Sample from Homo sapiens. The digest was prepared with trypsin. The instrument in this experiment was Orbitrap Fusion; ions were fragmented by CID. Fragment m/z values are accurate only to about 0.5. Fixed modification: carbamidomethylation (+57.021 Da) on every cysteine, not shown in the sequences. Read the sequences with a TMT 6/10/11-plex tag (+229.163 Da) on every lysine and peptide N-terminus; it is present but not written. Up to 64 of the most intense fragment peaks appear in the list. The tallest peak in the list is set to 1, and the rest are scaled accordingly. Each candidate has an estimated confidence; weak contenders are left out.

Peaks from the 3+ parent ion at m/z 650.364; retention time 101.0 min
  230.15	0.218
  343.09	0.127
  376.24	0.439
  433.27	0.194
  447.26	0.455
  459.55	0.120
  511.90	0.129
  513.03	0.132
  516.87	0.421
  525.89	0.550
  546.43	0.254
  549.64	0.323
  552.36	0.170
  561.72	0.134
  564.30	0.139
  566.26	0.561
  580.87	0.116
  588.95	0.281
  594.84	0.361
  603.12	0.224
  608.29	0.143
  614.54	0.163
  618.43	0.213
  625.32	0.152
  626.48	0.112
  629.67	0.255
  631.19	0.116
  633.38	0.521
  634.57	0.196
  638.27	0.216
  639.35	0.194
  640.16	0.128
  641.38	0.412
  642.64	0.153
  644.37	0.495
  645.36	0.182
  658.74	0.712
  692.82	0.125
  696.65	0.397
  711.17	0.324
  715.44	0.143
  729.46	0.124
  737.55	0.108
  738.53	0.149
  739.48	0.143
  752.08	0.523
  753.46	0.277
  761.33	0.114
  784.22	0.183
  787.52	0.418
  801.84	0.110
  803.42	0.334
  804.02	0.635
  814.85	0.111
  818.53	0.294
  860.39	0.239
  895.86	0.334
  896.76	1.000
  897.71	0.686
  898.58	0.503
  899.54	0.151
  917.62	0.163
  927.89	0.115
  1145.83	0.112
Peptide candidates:
#1 IQHFYNVGQWAK: near certain, 99%
Modified residues: only the fixed ones | Molecular formula: C87[13C]8H139N21[15N]2O21 | Monoisotopic mass: 1948.0725 Da | Backbone bonds with an ion: 8 of 11 | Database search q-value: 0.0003 | Protein match: DOMON domain-containing protein FRRS1L (FRRS1L, Q9P0K9) | Position in protein: 172-183 | Measured neutral mass: 1948.070 Da | Residues whose order the peaks leave open: Q2-H3, F4-N6
Annotation: 343.09 [b1], 376.24 [y1], 447.26 [y2], 459.55 [y6++], 566.26 [b7++], 594.84 [b8++], 608.29 [b3], 633.38 [y3], 634.57 [y3 iso1], 644.37 [parent-H2O+++], 658.74 [b9++], 752.08 [b10++], 761.33 [y4], 787.52 [b11++], 804.02 [y11++], 818.53 [y5], 917.62 [y6]